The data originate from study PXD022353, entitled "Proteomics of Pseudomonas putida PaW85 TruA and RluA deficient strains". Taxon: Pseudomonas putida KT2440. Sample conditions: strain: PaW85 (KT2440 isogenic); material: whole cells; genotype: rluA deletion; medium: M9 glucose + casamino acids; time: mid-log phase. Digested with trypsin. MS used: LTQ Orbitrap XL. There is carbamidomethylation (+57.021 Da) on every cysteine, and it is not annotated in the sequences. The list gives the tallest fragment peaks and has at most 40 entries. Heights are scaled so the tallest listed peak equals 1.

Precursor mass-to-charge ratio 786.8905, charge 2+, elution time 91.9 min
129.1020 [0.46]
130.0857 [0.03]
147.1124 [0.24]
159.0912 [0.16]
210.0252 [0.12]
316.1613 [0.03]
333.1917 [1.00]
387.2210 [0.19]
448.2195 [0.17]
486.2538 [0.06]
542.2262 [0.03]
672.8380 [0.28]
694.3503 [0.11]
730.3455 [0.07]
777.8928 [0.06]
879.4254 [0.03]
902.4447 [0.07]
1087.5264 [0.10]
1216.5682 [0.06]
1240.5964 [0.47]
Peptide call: IDKEGQHAFVDWK
How sure: 99%
Not ruled out: none found
Calculated mass: 1571.7732 Da
Error: -4.3 ppm
Explained intensity: 91%
Bonds covered: 9 of 12
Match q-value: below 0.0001
Protein: UPF0312 protein PP_4981 (PP_4981, Q88D47)
Location: 28-40
Organism: Pseudomonas putida
Neutral mass: 1571.766 Da
Residues whose order the peaks leave open: G5-Q6, H7-A8, F9-V10
Assigned peaks: [(129.1020, "y1-H2O"), (130.0857, "y1-NH3"), (147.1124, "y1"), (159.0912, "imm(W)"), (316.1613, "y2-NH3"), (333.1917, "y2"), (448.2195, "y3"), (486.2538, "b4"), (672.8380, "y11^2"), (694.3503, "y5"), (730.3455, "y12^2"), (777.8928, "parent-H2O^2"), (879.4254, "b8"), (902.4447, "y7"), (1087.5264, "y9"), (1216.5682, "y10"), (1240.5964, "b11")]